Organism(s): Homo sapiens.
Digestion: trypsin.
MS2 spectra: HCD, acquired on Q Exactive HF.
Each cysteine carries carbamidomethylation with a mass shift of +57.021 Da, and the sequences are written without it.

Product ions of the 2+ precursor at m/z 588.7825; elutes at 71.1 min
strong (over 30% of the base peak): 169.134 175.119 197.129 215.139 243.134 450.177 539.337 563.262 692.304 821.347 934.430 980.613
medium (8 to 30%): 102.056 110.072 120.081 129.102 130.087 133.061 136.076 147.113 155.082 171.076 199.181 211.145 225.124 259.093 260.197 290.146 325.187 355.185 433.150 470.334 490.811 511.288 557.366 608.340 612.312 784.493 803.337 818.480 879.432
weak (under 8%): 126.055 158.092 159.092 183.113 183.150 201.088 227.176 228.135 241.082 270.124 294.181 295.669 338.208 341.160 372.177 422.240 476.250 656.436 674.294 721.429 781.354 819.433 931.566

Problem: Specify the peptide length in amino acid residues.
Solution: Residues: 9.

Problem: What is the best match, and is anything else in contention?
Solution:
1. ELLEEICDR (0.99)

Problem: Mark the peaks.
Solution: [(102.06, "a1"), (158.09, "y1-NH3"), (175.12, "y1"), (199.18, "int. LL-CO"), (215.14, "a2"), (225.12, "b2-H2O"), (227.18, "int. LL"), (241.08, "int. EE-H2O"), (243.13, "b2"), (259.09, "int. EE"), (290.15, "y2"), (338.21, "b3-H2O"), (372.18, "int. LEE"), (433.15, "y3-NH3"), (450.18, "y3"), (563.26, "y4"), (674.29, "y5-H2O"), (692.30, "y5"), (803.34, "y6-H2O"), (821.35, "y6"), (934.43, "y7")]

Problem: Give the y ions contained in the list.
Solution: y1, y2, y3, y4, y5, y6 and y7.

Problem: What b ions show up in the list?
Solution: b2.

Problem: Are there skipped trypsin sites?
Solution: No site was missed.

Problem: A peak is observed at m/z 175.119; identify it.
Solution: It is y1 at m/z 175.119: the last residue (R), charge 1+.